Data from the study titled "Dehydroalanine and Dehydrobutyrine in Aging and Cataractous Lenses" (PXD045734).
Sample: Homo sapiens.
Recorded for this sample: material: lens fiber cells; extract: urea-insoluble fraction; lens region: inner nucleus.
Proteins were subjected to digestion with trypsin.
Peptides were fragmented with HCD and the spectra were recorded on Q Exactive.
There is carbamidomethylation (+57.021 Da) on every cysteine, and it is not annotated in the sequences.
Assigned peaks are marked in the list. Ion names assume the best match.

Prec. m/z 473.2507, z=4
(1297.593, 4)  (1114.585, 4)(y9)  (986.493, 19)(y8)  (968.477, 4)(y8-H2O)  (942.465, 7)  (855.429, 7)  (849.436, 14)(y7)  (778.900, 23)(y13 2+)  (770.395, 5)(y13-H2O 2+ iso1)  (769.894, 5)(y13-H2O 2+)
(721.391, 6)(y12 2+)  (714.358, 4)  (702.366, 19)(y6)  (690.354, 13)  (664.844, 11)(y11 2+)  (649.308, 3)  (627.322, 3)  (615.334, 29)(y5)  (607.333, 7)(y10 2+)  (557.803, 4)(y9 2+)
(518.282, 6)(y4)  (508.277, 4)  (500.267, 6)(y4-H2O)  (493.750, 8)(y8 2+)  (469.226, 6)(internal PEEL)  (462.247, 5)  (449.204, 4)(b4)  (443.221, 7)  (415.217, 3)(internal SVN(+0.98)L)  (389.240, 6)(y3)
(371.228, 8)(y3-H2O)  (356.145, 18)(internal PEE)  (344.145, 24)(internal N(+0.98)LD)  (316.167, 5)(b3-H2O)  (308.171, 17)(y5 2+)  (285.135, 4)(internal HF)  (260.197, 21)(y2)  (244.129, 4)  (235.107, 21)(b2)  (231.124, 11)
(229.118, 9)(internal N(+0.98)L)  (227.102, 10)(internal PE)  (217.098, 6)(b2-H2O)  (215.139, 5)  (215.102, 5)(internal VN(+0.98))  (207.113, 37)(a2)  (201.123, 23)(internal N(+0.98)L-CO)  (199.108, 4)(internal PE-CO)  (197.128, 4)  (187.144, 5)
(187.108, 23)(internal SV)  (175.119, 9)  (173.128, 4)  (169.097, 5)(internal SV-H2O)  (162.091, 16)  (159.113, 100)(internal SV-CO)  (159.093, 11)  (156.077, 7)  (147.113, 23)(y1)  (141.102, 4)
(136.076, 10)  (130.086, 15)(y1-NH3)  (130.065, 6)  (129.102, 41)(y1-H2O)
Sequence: FSVN(+0.98)LDVKHFSPEELK (firm, 98%)
Modifications: deamidation on N4
Formula: C87H132N20O27
Intensity explained: 80%
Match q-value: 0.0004
Protein match: Alpha-crystallin B chain (CRYAB, P02511)
Observed mass: 1888.974 Da
Order not shown by the fragments: F1-S2